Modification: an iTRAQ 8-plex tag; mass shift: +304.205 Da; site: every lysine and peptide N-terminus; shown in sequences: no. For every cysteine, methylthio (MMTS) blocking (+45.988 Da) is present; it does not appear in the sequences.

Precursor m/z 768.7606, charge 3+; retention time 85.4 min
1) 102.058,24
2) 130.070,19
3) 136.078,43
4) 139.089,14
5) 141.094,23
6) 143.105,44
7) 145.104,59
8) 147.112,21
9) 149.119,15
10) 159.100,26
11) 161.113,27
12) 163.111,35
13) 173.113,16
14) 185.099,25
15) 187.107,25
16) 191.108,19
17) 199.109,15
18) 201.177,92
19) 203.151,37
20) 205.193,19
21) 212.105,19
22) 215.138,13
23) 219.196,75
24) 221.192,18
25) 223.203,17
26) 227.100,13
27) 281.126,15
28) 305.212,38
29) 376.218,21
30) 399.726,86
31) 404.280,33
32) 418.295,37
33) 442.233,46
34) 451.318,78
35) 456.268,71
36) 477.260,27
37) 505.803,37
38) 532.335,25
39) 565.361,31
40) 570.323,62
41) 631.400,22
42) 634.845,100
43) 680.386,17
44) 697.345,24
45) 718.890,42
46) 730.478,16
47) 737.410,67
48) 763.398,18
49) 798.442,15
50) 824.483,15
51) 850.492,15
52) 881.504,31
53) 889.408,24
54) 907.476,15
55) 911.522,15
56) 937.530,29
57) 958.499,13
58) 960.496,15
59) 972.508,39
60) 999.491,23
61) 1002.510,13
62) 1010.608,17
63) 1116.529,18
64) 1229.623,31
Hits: {"LGHADLVEEVSLGDGGK": "99%"}
Modified residues: only the fixed ones
Theoretical neutral mass: 2303.2582 Da
Intensity explained: 38%
Bonds covered: 12 of 16
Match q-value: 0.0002
Observed mass: 2303.260 Da
Order not fixed by the main ion series: G2-D5
Matched peaks:
y1	451.32
y3	565.36
y4	680.39
y5	737.41
y6	850.49
y7	937.53
b1	418.30
b5	798.44
b5(2+)	399.73
b6	911.52
b6(2+)	456.27
b7	1010.61
b7(2+)	505.80
b8(2+)	570.32
b9(2+)	634.85
b11-H2O(2+)	718.89
whole tag	305.21

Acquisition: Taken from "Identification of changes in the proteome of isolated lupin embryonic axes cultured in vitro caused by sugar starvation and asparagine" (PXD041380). The study covers Lupinus albus and Lupinus mutabilis. Recorded for this sample: material: embryonic axes; time: 96 h in vitro culture; medium: Heller medium. For digestion, trypsin was used. The measurements were made on Q Exactive.